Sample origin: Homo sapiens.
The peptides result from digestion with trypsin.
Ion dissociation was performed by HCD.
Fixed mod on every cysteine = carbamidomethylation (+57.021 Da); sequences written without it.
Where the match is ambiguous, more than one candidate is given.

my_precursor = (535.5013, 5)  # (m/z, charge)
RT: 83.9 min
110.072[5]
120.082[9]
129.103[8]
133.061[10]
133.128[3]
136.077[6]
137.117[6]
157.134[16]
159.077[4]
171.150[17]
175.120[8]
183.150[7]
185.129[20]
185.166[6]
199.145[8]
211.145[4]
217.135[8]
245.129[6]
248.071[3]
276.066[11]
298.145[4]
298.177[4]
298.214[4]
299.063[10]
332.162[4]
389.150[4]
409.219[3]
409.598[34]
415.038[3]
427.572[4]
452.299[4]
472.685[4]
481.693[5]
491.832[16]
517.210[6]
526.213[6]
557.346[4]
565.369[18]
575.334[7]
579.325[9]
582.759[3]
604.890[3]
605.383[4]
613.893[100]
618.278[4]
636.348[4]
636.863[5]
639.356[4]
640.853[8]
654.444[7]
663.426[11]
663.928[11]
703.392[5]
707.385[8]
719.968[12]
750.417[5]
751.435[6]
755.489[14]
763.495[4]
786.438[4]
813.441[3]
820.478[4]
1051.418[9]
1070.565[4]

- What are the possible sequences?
  DCIKDCTSALALVPFSIKPLLRR 0.99

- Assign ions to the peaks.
  y1 175.120
y5 654.444
y8^2+ 491.832
y9^2+ 565.369
y10^2+ 613.893
y10^3+ 409.598
y11^2+ 663.426
y12^2+ 719.968
y13^2+ 755.489
b2 276.066
b3 389.150
b9 1051.418
b9^2+ 526.213
b10^2+ 582.759
b11^2+ 618.278
y10-H2O^2+ 604.890
y10-NH3^2+ 605.383
b8-H2O^2+ 481.693
b9-H2O^2+ 517.210
a2 248.071
internal AL-CO 157.134
internal SA 159.077
internal PL-CO 183.150
internal AL 185.129
internal PL 211.145
internal PF-CO 217.135
internal PF 245.129
internal LAL 298.214
internal PFS 332.162
imm F 120.082
y11^2+ 13C 663.928

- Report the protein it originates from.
  Mitochondrial import receptor subunit TOM34 (TOMM34, Q15785), residues 69 to 91.

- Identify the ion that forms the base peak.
  The peak at m/z 613.893 comes from y10^2+, that is, the last 10 residues (PFSIKPLLRR), charge 2+.